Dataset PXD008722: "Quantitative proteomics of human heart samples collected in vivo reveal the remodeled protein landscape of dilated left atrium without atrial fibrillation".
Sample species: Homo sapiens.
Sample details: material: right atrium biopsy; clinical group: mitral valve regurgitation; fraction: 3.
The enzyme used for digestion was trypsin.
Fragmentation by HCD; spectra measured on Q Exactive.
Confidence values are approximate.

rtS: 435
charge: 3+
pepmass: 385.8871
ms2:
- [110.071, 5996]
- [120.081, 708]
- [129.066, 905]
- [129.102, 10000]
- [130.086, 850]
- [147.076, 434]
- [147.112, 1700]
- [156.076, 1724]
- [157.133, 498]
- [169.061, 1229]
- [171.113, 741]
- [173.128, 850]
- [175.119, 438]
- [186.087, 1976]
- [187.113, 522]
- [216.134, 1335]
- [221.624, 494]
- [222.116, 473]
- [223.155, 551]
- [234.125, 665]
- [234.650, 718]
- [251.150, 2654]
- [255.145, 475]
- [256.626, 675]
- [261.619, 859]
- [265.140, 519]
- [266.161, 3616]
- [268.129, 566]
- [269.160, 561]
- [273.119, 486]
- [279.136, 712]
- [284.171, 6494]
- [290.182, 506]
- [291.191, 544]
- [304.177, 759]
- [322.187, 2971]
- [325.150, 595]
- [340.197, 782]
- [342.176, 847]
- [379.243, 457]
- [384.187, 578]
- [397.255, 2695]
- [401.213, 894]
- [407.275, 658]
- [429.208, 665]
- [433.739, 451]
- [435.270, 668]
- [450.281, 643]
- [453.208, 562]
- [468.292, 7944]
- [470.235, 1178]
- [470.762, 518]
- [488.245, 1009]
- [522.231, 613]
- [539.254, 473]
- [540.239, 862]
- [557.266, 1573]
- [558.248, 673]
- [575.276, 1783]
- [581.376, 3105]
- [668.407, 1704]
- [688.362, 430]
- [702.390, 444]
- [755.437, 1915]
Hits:
1) SKGQSSLALHK | 99%
Elemental formula: C49H86N16O16 | Error: -1.1 ppm | Cleavages seen: 8 of 10 | From protein: Ras-related protein Ral-B (RALB, P11234) | Organism: Homo sapiens | Neutral mass: 1154.639 Da
Matched peaks:
- 110.07: imm. H
- 129.10: y1-H2O
- 130.09: y1-NH3
- 147.11: y1
- 186.09: int(GQ)
- 216.13: b2
- 223.16: int(LH-CO)
- 234.65: y4^2
- 251.15: int(LH)
- 255.15: b3-H2O
- 266.16: y2-H2O
- 273.12: int(GQS)
- 279.14: b6-H2O^2
- 284.17: y2
- 291.19: y5^2
- 322.19: int(ALH)
- 379.24: y3-H2O
- 384.19: b4-NH3
- 397.26: y3
- 401.21: b4
- 433.74: y8-NH3^2
- 435.27: int(LALH)
- 450.28: y4-H2O
- 468.29: y4
- 470.24: b5-H2O
- 470.76: y9^2
- 488.25: b5
- 557.27: b6-H2O
- 558.25: b6-NH3
- 575.28: b6
- 581.38: y5
- 668.41: y6
- 688.36: b7
- 755.44: y7